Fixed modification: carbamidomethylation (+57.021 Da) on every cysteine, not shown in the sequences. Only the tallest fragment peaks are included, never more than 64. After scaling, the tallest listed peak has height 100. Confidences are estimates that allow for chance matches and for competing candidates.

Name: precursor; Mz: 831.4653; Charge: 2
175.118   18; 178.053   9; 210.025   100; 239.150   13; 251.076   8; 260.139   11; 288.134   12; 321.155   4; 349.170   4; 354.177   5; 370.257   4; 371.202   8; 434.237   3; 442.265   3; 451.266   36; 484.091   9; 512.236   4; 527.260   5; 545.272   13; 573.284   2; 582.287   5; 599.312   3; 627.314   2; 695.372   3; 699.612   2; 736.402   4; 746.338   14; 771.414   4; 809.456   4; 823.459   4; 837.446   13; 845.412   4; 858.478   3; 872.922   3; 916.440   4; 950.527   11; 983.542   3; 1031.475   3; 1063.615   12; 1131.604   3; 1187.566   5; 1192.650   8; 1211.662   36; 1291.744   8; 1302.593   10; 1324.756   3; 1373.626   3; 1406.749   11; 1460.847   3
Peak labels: y1 (175.118), y3 (451.266), y6 (736.402), y7 (837.446), y8 (950.527), y9 (1063.615), y10 (1192.650), y12 (1406.749), b3 (371.202), b5 (599.312), b9 (983.542), b11 (1211.662), b12 (1324.756), y2-NH3 (321.155), y3-NH3 (434.237), b2-NH3 (239.150), b3-NH3 (354.177), b5-NH3 (582.287), b6-NH3 (695.372)
Candidate sequences: {"VRDVEILTGLDLYR": "99%"}
Mods: none; Formula: C74H124N20O23; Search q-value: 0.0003; Residues whose order the peaks leave open: V1-R2, L10-D11

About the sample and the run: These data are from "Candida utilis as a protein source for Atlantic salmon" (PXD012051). Sample from Salmo salar. Recorded for this sample: material: blood plasma. Peptides were produced with trypsin as the protease. Spectra were acquired on Q Exactive.